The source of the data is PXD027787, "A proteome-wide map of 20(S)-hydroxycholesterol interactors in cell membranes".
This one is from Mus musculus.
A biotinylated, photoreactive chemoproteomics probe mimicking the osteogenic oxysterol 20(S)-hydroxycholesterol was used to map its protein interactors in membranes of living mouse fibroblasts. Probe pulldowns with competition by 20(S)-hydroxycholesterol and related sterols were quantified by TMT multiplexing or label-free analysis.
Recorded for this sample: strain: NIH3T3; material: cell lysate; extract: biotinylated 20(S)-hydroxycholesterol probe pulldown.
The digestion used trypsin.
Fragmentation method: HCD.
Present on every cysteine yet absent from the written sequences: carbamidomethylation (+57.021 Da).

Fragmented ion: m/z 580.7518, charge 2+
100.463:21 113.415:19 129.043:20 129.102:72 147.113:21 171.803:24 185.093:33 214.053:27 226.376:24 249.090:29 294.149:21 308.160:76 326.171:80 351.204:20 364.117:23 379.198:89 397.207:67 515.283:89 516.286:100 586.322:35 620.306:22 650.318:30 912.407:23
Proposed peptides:
* TM(ox)DIFNEM(ox)K (90%)
Modifications: oxidation on M2 and oxidation on M8
Molecular formula: C48H77N11O18S2
Monoisotopic mass: 1159.4889 Da
Precursor mass error: +0.1 ppm
Bonds covered: 4 of 8
Taxon: Mus musculus
Residues the ladder does not order: T1-M2, I4-E7
Labelled peaks:
100.463 21 ?
113.415 19 ?
129.043 20 ?
129.102 72 y1-H2O
147.113 21 y1
171.803 24 ?
185.093 33 b2-CH4SO
214.053 27 ?
226.376 24 ?
249.090 29 b2
294.149 21 y2
308.160 76 ?
326.171 80 ?
351.204 20 ?
364.117 23 b3
379.198 89 ?
397.207 67 ?
515.283 89 ?
516.286 100 ?
586.322 35 ?
620.306 22 y5-CH4SO
650.318 30 ?
912.407 23 y7